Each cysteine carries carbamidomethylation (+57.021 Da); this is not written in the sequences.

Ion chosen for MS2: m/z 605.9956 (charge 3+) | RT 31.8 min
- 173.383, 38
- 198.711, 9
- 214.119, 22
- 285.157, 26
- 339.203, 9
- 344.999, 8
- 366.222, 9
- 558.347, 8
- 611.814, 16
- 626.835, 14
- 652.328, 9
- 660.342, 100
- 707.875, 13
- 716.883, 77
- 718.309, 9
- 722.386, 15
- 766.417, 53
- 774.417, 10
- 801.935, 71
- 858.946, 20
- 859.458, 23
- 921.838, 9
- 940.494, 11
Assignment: VNAVLPGYIDTDLGGRR, confident
Theoretical neutral mass: 1814.9639 Da; Precursor mass error: +0.6 ppm; Intensity explained: 72%; Bonds covered: 8 of 16; From protein: 3-oxoacyl-[acyl-carrier-protein] reductase FabG (fabG2, A0A0D8FW55); Location: 183-199; Species: Ferrimicrobium acidiphilum
Assignments: 214.119 is b2 | 285.157 is b3 | 558.347 is y5 | 611.814 is y11++ | 660.342 is y12++ | 707.875 is y13-H2O++ | 716.883 is y13++ | 766.417 is y14++ | 774.417 is y7 | 801.935 is y15++ | 858.946 is y16++

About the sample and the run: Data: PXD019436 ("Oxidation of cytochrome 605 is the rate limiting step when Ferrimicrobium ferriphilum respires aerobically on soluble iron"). The sample under study is from Ferrimicrobium acidiphilum DSM 19497. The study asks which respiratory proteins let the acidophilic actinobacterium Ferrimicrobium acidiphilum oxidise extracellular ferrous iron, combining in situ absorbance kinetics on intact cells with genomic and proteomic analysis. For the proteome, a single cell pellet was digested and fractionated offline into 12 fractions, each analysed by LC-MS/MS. The sample: strain: DSM 19497; material: cells. The proteins had been digested by trypsin. Instrument: Orbitrap Fusion; fragmentation: HCD.